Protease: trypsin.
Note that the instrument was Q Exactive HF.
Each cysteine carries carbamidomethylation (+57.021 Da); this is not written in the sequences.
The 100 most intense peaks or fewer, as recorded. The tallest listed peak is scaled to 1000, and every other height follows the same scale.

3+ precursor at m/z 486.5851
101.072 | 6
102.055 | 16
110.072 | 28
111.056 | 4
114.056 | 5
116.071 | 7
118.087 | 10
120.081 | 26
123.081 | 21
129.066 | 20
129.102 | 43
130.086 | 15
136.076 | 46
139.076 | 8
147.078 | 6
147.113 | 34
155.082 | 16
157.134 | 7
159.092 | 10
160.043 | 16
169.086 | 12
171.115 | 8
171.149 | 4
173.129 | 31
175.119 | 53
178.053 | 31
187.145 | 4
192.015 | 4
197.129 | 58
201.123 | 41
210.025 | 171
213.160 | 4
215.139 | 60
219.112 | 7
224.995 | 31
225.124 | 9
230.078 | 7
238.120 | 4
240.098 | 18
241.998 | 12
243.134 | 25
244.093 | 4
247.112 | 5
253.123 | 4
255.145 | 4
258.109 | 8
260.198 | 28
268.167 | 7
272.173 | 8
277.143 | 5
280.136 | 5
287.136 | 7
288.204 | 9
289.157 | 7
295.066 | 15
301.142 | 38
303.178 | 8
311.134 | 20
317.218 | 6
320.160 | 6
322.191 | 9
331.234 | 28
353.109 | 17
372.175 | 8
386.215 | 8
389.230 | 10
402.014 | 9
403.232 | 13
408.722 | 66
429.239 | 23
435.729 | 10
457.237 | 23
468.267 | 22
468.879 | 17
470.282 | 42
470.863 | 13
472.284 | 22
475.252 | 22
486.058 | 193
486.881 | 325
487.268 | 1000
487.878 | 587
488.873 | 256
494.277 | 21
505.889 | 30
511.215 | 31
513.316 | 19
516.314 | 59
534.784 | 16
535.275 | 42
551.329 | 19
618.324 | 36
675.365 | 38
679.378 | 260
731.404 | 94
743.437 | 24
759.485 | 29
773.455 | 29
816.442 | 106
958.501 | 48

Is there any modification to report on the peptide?
No, none to report.

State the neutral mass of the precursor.
1456.733 Da, calculated as (m/z − 1.00728) × 3.

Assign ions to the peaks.
Q immonium 101.072, a(1) 102.055, H immonium 110.072, Y immonium 136.076, y(1) 175.119, a(2) 215.139, b(2)-H2O 225.124, b(2) 243.134, y(2)-NH3 287.136, b(3) 372.175, y(3) 403.232, y(6)++ 408.722, y(7)-NH3++ 435.729, y(4) 516.314, y(9)-H2O++ 534.784, y(9)-NH3++ 535.275, y(5) 679.378, y(6) 816.442, y(8) 958.501

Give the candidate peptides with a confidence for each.
EIEQAAHYIVER
Confidence: 0.99